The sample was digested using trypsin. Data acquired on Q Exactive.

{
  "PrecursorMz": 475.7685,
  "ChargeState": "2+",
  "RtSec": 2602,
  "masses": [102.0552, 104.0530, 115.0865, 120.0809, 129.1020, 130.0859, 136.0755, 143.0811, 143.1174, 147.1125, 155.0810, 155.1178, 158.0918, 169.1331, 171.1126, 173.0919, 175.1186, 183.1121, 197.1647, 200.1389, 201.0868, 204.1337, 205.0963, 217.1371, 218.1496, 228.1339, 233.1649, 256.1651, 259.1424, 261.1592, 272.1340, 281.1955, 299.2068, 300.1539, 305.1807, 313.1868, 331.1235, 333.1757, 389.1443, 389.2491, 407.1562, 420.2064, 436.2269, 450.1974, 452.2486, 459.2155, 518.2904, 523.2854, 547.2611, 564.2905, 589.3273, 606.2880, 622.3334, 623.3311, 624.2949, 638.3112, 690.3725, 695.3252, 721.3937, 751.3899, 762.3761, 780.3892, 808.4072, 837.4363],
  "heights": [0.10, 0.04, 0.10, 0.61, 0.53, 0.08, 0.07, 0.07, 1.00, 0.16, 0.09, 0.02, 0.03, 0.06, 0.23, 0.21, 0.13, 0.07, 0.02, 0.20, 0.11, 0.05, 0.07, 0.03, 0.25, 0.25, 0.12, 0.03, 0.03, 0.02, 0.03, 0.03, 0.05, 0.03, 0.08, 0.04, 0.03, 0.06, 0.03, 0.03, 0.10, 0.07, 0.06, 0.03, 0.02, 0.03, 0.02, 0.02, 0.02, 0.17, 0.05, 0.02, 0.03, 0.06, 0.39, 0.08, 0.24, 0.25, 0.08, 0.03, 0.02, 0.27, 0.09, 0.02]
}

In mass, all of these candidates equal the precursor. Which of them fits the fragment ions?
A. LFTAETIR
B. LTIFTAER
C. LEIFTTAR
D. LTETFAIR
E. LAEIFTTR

A
Matches among the b and y ions: 7 for A, 2 for B, 2 for C, 2 for D and 2 for E.

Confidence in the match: secure, 99%
Assigned peaks: {"Imm-F": 120.0809, "y6": 690.3725, "y1": 175.1186, "a2": 233.1649, "Imm-E": 102.0552, "y5": 589.3273, "y3": 389.2491, "y1-NH3": 158.0918, "y7": 837.4363, "y4": 518.2904, "b2": 261.1592}
Apparently also in the isolation window: GIGVFGSDAK, charge 2, m/z 475.75; its peaks: y1 147.1125, b2 171.1126, y2 218.1496, b3 228.1339, y3 333.1757, y4 420.2064, y6 624.2949, y8 780.3892